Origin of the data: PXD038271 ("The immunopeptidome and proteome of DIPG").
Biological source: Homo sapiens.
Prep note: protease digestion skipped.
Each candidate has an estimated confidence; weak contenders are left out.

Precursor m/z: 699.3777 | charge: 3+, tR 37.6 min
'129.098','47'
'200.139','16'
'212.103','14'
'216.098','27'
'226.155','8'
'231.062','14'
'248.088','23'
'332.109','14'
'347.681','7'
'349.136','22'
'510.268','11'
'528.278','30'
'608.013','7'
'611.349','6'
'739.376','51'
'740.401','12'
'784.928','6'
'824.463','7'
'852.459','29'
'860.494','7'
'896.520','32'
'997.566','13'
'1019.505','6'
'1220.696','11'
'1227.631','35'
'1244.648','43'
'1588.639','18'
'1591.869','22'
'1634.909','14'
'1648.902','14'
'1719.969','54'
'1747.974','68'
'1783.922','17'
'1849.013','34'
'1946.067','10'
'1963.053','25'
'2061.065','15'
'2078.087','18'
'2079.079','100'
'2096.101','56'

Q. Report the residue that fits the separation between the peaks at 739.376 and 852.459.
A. The difference is 113.083, which corresponds to leucine or isoleucine (L/I), residue mass 113.084.

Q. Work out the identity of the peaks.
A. 248.088: y(2) +ND | 349.136: y(3) +T | 1019.505: y(10) | 1244.648: y(12) +PK | 1783.922: y(17) | 528.278: b(5) | 739.376: b(7) +PN | 852.459: b(8) +I | 1591.869: b(15) | 1648.902: b(16) +G | 1747.974: b(17) +V | 1849.013: b(18) +T | 1963.053: b(19) +N | 231.062: y(2)-NH3 | 332.109: y(3)-NH3 | 1227.631: y(12)-NH3 | 510.268: b(5)-H2O | 824.463: a(8) | 1719.969: a(17) | 2096.101: p | 200.139: internal AK | 212.103: internal PN | 216.098: internal SQ | 226.155: internal PK

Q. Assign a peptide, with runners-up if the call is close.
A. (ac)-AAKSQPNIPKAKSLDGVTND
Estimated probability: 99%

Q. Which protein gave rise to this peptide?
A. 7-dehydrocholesterol reductase (DHCR7, Q9UBM7), residues 2 to 21.

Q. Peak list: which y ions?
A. y2, y3, y10, y12 and y17.